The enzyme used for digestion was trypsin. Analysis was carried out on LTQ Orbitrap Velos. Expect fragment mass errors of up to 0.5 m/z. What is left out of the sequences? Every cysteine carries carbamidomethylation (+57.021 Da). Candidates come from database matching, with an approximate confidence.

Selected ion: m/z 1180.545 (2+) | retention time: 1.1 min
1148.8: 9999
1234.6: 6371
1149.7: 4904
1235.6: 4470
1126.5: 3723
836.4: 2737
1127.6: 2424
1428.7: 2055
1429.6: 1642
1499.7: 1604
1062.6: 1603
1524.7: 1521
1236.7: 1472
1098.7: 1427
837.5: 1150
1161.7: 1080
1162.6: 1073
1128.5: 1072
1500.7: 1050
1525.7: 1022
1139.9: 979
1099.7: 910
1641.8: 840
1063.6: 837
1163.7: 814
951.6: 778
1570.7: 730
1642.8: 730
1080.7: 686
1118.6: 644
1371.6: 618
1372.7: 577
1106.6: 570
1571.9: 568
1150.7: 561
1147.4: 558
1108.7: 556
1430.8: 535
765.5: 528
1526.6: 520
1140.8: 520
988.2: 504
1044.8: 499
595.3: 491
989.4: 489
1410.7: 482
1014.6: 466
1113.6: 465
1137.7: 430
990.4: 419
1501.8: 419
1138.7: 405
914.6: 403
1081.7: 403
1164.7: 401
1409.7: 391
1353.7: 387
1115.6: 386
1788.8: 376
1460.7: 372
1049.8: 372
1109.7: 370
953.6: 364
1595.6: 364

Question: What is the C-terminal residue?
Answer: Residue: lysine (K).

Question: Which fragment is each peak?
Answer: 595.3 is y5, 765.5 is y7 +GL, 836.4 is y8 +A, 951.6 is y9 +D, 1137.7 is y11 +GE, 1234.6 is y12 +P, 1371.6 is y13 +H, 1428.7 is y14 +G, 1499.7 is y15 +A, 1570.7 is y16 +A, 1641.8 is y17 +A, 1788.8 is y18 +M[+15.9949], 988.2 is y19^2+ +W, 989.4 is b10, 1126.5 is b11 +H, 1409.7 is b14 +PGE, 1524.7 is b15 +D, 1595.6 is b16 +A, 1353.7 is y13-18, 1410.7 is y14-18, 1108.7 is b11-18, 1098.7 is b22-18^2+ or a11, 837.5 is y8 iso1, 1109.7 is b11-18 iso1, 1127.6 is b11 iso1, 1235.6 is y12 iso1, 1372.7 is y13 iso1, 1429.6 is y14 iso1, 1500.7 is y15 iso1, 1525.7 is b15 iso1, 1571.9 is y16 iso1, 1642.8 is y17 iso1

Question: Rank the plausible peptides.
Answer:
#1 LSANWM[+15.9949]AAAGHPGEDAGLYDAVK, 0.99